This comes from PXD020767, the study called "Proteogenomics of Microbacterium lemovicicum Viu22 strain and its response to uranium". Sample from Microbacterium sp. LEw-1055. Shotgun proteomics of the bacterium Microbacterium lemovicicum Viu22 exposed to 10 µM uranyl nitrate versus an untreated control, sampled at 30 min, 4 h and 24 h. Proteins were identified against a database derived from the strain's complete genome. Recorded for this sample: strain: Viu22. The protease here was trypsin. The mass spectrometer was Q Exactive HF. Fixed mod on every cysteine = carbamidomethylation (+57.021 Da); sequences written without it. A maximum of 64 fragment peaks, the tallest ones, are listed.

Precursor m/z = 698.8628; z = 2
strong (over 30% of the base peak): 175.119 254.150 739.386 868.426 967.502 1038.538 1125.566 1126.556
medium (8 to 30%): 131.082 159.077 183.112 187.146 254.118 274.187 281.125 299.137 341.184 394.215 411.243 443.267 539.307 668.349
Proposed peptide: GTLSAVEAEQHVR, firm
Formula: C58H97N19O21; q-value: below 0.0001; Precursor neutral mass: 1395.711 Da
Explained peaks: y1 (175.119) | y2 (274.187) | y3 (411.243) | y4 (539.307) | y5 (668.349) | y6 (739.386) | y7 (868.426) | y8 (967.502) | y9 (1038.538) | y10 (1125.566) | b2 (159.077) | y3-NH3 (394.215) | b3-H2O (254.150) | b4-H2O (341.184) | a2 (131.082)